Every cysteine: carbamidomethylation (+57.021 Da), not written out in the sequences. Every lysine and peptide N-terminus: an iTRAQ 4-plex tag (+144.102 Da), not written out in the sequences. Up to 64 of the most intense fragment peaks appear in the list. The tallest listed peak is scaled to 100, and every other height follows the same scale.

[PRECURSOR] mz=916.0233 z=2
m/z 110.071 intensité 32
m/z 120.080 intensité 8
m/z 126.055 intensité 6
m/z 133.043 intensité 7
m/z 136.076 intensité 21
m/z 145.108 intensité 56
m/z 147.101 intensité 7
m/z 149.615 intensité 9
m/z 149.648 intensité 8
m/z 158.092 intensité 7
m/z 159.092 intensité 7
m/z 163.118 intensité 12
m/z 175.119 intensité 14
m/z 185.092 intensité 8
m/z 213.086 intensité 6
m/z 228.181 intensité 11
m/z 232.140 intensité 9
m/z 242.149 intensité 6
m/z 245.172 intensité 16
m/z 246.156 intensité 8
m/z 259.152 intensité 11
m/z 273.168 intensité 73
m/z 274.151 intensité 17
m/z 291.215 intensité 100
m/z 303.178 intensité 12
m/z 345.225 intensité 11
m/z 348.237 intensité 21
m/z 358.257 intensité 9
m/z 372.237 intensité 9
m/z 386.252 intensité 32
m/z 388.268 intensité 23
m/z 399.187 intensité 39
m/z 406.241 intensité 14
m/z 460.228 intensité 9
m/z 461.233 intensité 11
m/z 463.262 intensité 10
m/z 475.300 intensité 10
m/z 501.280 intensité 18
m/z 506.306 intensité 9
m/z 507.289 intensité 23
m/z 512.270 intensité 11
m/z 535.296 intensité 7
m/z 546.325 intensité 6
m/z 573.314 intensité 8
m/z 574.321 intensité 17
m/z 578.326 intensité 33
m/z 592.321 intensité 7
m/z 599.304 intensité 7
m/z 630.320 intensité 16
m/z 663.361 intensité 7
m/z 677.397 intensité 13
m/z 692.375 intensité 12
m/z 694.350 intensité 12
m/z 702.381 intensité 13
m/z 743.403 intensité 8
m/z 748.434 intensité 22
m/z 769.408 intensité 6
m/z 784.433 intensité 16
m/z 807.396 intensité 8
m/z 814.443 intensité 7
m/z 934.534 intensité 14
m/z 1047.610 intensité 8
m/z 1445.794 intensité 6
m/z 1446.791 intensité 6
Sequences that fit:
1. QLPSVDISVAVATDK | firm, 99%
Modifications: only the fixed ones
Calculated mass: 1830.0342 Da
Cleavages seen: 10 of 14
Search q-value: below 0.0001
Protein: Pyruvate dehydrogenase protein X component, mitochondrial (Pdhx, Q8BKZ9)
Protein's organism: Mus musculus
Neutral mass: 1830.032 Da
Annotated peaks: {"y1": 291.215, "b1": 273.168, "tag ion": 145.108, "int PSVD": 399.187, "y4": 578.326, "b2": 386.252, "y3": 507.289, "y6": 748.434, "a1": 245.172, "b6": 784.433, "y8": 934.534, "y2": 406.241, "y5": 677.397, "int PSVDI": 512.270, "a2": 358.257, "y10-NH3^2": 573.314, "y9": 1047.610, "int PSVDIS": 599.304, "y13 iso1": 1446.791, "y13": 1445.794, "int AVA": 242.149}

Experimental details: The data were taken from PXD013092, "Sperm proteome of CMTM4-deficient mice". organism=Mus musculus. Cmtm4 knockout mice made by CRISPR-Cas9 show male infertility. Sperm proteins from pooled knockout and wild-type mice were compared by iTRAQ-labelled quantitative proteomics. Sample conditions: material: sperm; itraq mix: Cmtm4 knockout and wild type. Digestion was done with trypsin. Which instrument? Q Exactive.